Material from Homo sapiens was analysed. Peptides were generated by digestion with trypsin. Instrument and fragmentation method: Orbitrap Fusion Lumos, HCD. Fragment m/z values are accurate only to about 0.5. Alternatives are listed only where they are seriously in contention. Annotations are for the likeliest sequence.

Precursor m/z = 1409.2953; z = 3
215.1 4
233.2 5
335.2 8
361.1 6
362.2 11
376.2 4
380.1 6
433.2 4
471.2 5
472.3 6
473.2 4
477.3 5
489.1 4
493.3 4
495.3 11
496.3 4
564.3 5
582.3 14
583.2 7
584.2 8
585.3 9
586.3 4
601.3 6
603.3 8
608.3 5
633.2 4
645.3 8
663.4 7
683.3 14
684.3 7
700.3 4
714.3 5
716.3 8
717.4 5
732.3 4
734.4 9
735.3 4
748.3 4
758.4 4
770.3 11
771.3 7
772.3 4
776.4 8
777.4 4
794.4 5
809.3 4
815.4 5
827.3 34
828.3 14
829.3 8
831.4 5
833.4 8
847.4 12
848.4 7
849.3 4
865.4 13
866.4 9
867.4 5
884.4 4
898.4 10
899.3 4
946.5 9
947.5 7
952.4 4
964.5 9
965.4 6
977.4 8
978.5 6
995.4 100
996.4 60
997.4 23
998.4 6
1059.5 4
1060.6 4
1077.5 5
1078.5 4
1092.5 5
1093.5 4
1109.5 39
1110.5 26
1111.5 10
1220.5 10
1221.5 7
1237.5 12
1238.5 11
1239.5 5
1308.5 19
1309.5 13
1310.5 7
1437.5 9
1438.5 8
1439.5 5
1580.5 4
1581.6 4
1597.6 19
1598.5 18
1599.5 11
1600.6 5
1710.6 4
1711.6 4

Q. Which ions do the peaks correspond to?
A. 215.1 is b2-H2O | 233.2 is b2 | 335.2 is y3 | 362.2 is b3-H2O | 380.1 is b3 | 477.3 is y4-H2O | 493.3 is b4 | 495.3 is y4 | 496.3 is y4 M+1 | 564.3 is y5-H2O | 582.3 is y5 | 583.2 is y5 M+1 | 608.3 is b5 | 683.3 is y6 | 684.3 is y6 M+1 | 770.3 is y7 | 771.3 is y7 M+1 | 776.4 is b7-H2O | 777.4 is b7-H2O M+1 | 794.4 is b7 | 809.3 is y8-H2O | 827.3 is y8 | 828.3 is y8 M+1 | 847.4 is b8-H2O | 848.4 is b8-H2O M+1 | 865.4 is b8 | 866.4 is b8 M+1 | 898.4 is y9 | 899.3 is y9 M+1 | 946.5 is b9-H2O | 964.5 is b9 | 965.4 is b9 M+1 | 977.4 is y10-H2O | 995.4 is y10 | 996.4 is y10 M+1 | 1077.5 is b10 | 1078.5 is b10 M+1 | 1092.5 is y11-NH3 | 1093.5 is y11-NH3 M+1 | 1109.5 is y11 | 1110.5 is y11 M+1 | 1220.5 is y12-NH3 | 1221.5 is y12-NH3 M+1 | 1237.5 is y12 | 1238.5 is y12 M+1 | 1308.5 is y13 | 1309.5 is y13 M+1 | 1437.5 is y14 | 1438.5 is y14 M+1 | 1597.6 is y15 | 1598.5 is y15 M+1 | 1710.6 is y16 | 1711.6 is y16 M+1

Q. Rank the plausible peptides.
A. MTFIDSVAVIQMNNLSTEDSGDFIC(cam)EAQNPAGSTSC(cam)STK
Confidence: 0.99